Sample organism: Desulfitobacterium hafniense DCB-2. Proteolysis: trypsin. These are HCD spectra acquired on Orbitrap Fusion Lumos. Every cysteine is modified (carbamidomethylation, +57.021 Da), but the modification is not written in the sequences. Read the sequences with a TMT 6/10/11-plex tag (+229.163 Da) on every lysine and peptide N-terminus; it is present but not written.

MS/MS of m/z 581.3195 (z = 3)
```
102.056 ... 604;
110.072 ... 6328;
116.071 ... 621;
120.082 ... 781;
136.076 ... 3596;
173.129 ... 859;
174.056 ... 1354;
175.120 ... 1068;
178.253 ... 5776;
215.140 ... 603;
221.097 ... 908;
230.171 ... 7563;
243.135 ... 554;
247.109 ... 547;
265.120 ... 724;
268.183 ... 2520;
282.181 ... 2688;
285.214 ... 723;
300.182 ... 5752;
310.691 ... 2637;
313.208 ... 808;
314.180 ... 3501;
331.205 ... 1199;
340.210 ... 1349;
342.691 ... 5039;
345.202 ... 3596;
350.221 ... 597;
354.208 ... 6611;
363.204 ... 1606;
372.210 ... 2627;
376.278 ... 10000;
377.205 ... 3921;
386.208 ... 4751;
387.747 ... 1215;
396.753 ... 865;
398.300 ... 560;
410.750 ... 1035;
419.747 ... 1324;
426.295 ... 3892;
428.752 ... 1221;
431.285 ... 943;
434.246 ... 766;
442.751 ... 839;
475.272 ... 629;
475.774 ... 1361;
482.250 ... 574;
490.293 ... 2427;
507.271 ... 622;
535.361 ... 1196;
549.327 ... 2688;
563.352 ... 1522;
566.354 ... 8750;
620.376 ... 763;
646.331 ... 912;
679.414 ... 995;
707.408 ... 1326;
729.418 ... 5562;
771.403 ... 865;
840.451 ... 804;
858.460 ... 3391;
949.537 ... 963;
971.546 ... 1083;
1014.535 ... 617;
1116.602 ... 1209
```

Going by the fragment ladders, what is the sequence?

In neutral form, the 3+ precursor at m/z 581.3195 has a mass of 1740.937 Da.

For the y series, read from the C-terminus and start from water plus a proton (19.018):
y1 376.278: +357.260 = K(+229.16)
y2 566.354: +190.076 = W(+3.99)
y3 729.418: +163.064 = Y
y4 858.460: +129.042 = E
y5 971.546: +113.086 = L/I
From the last y ion to the intact peptide (MH+): 770.40 = residues not identified by this step

b fragments, read from the N-terminus, starting with one proton (1.007):
b1 377.205: +376.198 = M(+15.99) with the terminal +229.16
b2 490.293: +113.088 = L/I
b 771.403: +281.110 = residues not identified by this step

What the steps support is M(ox)L{281.110}LEYW(kyn)K; they leave the rest open. Leu and Ile weigh the same, so both are written L.

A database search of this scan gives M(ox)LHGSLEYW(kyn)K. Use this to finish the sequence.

The gap of 281.110 is HGS, calculated 281.112.
The whole peptide comes to 1740.927 Da, against 1740.937 measured.

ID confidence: 90%
Peak identities: 376.28 -> y1, 566.35 -> y2, 729.42 -> y3, 858.46 -> y4, 971.55 -> y5, 377.21 -> b1, 490.29 -> b2, 314.18 -> b3²⁺, 342.69 -> b4²⁺, 771.40 -> b5, 386.21 -> b5²⁺, 442.75 -> b6²⁺, 507.27 -> b7²⁺, 549.33 -> y2-NH3, 840.45 -> y4-H2O, 426.30 -> b2-CH4SO, 563.35 -> b3-CH4SO, 620.38 -> b4-CH4SO, 707.41 -> b5-CH4SO, 949.54 -> b7-CH4SO, 215.14 -> int LE-CO, 243.14 -> int LE, 102.06 -> E immonium, 110.07 -> H immonium, 136.08 -> Y immonium, 230.17 -> intact tag